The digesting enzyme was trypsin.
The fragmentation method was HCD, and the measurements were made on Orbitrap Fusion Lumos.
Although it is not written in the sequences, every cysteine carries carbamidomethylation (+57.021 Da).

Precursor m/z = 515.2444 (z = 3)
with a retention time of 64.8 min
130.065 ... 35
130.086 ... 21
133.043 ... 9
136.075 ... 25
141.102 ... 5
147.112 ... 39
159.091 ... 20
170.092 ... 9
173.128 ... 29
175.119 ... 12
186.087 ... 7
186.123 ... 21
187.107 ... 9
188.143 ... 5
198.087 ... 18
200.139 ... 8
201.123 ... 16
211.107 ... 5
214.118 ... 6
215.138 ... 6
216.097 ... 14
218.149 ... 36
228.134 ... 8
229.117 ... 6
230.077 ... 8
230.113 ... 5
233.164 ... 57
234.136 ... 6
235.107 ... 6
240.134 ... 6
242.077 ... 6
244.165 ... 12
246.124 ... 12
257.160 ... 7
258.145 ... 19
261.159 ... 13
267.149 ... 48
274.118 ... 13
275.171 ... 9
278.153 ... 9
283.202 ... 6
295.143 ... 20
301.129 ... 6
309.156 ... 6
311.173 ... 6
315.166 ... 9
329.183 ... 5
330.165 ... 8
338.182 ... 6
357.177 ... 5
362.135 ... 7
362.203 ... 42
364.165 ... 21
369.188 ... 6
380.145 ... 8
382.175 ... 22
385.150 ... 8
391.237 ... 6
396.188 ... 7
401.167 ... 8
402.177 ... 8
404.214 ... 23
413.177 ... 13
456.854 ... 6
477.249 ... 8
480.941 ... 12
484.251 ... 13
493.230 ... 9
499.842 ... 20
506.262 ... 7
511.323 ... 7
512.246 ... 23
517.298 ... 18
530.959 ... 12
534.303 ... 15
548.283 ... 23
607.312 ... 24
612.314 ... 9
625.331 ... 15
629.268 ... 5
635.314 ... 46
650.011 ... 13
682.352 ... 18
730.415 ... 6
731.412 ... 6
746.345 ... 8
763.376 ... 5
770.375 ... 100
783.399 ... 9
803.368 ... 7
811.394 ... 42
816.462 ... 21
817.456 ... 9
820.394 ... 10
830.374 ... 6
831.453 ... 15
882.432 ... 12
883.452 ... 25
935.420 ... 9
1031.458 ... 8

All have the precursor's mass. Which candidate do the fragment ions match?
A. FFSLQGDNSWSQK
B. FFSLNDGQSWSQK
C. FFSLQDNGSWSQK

Choice B (FFSLNDGQSWSQK).

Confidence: 99%
Peak assignments: y1 (147.112), y2 (275.171), y3 (362.203), y4 (548.283), y5 (635.314), y6 (763.376), y7 (820.394), y8 (935.420), b2 (295.143), b3 (382.175), y1-NH3 (130.086), y2-H2O (257.160), y2-NH3 (258.145), y5-H2O++ (309.156), y6-NH3 (746.345), y7-NH3 (803.368), y9-H2O (1031.458), b3-H2O (364.165), b4-H2O (477.249), a2 (267.149), int SLN (315.166), int QSW (402.177), W immonium (159.091)